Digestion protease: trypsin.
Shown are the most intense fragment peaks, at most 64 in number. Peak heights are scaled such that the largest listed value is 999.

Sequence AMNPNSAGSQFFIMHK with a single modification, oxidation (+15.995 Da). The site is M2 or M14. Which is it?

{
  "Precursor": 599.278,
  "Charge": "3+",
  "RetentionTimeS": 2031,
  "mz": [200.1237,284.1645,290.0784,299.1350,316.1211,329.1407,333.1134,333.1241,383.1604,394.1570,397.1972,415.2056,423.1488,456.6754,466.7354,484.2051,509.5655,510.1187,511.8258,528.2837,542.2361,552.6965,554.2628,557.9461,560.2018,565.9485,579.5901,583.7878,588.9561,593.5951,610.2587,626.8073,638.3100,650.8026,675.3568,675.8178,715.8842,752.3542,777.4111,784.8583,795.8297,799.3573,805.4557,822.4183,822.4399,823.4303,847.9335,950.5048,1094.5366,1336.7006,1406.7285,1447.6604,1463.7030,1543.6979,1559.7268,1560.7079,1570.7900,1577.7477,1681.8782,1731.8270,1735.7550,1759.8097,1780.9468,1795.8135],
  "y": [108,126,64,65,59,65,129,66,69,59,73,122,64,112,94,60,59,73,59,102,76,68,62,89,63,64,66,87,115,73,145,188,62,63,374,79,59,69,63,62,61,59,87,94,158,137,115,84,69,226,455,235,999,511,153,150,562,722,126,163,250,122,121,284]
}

y5+ at 675.3568, y13+ at 1463.7030 and y14+ at 1577.7477: consistent with M2, not with M14. The modification is placed on M2, which gives AM[Oxidation]NPNSAGSQFFIMHK.

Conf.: 0.99
What each peak is: 415.2056 [y3+]; 675.3568 [y5+]; 822.4399 [y6+]; 950.5048 [y7+]; 1094.5366 [y9+]; 626.8073 [y11++]; 1463.7030 [y13+]; 1577.7477 [y14+]; 333.1241 [b3+]; 397.1972 [y3-H2O+]; 1559.7268 [y14-H2O+]; 1560.7079 [y14-NH3+]; 593.5951 [precursor-NH3+++]; 1795.8135 [precursor+]; 299.1350 [int PNS]